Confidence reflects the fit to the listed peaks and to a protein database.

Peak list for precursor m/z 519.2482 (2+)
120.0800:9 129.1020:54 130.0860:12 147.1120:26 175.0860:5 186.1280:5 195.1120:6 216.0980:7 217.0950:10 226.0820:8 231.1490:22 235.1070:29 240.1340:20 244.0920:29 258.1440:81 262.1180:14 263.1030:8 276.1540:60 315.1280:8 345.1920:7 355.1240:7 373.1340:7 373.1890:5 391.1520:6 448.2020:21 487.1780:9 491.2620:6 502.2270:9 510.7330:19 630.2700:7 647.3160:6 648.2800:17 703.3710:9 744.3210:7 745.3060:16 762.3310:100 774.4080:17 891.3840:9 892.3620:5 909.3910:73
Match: KFNEAGDEK - 99%
Formula: C44H68N12O17
Calculated mass: 1036.4825 Da
Precursor error: -0.7 ppm
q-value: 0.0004
From protein: ATP synthase subunit alpha (MGAL_10B056553, A0A8B6CRC1)
Residues: 229-237
Taxon: Mytilus galloprovincialis
Precursor neutral mass: 1036.482 Da
Order not fixed by the main ion series: F2-N3, E4-A5
Labelled peaks: 147.1120 is y1+ | 276.1540 is y2+ | 448.2020 is y4+ | 648.2800 is y6+ | 909.3910 is y8+ | 647.3160 is b6+ | 762.3310 is b7+ | 891.3840 is b8+ | 129.1020 is y1-H2O+ | 130.0860 is y1-NH3+ | 258.1440 is y2-H2O+ | 630.2700 is y6-H2O+ | 892.3620 is y8-NH3+ | 373.1890 is b3-NH3+ | 502.2270 is b4-NH3+ | 744.3210 is b7-H2O+ | 745.3060 is b7-NH3+ | 510.7330 is prec-NH3++ | 216.0980 is int NE-CO | 226.0820 is int NE-H2O | 244.0920 is int NE | 262.1180 is int FN | 315.1280 is int NEA | 373.1340 is int EAGD | 120.0800 is Imm-F

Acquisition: Organism: Mytilus galloprovincialis. Conditions of this sample: material: digestive gland. The protease used was trypsin. Mass spectrometer: LTQ Orbitrap Velos.